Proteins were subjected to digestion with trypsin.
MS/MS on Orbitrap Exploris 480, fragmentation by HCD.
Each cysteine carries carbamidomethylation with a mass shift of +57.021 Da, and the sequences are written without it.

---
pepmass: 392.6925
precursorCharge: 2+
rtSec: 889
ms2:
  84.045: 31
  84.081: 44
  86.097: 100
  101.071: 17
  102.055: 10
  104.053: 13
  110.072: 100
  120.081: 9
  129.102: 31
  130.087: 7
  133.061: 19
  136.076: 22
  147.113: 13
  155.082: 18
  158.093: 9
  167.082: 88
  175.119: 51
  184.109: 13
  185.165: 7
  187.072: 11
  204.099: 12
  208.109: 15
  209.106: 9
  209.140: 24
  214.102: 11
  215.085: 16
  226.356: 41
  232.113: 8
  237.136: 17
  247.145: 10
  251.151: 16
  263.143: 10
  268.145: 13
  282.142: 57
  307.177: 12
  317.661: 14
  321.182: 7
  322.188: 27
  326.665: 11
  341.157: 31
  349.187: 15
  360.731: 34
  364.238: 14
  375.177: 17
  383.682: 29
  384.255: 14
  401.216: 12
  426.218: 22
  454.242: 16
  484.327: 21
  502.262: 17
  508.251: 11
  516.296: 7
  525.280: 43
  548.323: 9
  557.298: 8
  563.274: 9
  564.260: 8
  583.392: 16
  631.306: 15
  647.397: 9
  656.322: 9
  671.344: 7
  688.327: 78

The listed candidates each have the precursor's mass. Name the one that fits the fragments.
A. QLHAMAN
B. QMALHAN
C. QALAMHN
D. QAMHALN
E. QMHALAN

Candidate B, QMALHAN.

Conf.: high
Marked peaks:
- 133.06: y(1)
- 204.10: y(2)
- 341.16: y(3)
- 454.24: y(4)
- 525.28: y(5)
- 263.14: y(5)²⁺
- 656.32: y(6)
- 326.67: b(6)²⁺
- 187.07: y(2)-NH3
- 508.25: y(5)-NH3
- 426.22: b(4)-H2O
- 563.27: b(5)-H2O
- 564.26: b(5)-NH3
- 282.14: b(5)-H2O²⁺
- 317.66: b(6)-H2O²⁺
- 101.07: a(1)
- 232.11: a(2)
- 322.19: internal ALH
- 84.05: imm Q-NH3
- 86.10: imm L/I
- 104.05: imm M
- 110.07: imm H